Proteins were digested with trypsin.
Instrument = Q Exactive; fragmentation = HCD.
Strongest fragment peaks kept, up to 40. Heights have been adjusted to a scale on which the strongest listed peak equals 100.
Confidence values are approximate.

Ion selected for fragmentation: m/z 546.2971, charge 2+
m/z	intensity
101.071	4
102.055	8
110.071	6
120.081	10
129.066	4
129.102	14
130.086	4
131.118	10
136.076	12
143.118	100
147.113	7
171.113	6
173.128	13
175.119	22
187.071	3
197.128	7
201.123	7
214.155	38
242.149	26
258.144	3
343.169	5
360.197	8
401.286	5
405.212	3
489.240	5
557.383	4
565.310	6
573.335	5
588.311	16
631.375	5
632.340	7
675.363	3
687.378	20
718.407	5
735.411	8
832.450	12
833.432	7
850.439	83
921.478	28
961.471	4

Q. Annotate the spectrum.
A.
102.055	imm(E)
136.076	imm(Y)
143.118	a1
171.113	b1
175.119	y1
214.155	a2
242.149	b2
343.169	y3-NH3
360.197	y3
405.212	b3
489.240	y4
588.311	y5
687.378	y6
850.439	y7
921.478	y8

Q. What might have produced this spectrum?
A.
1. (cam)-IAYVVENAR - 85%
2. other - 15%

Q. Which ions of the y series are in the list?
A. y1, y3, y4, y5, y6, y7 and y8.

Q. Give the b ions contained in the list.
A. b1, b2 and b3.

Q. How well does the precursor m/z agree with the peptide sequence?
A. Calculated m/z: 546.2958; error: +2.3 ppm.

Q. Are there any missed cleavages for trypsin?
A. None were missed.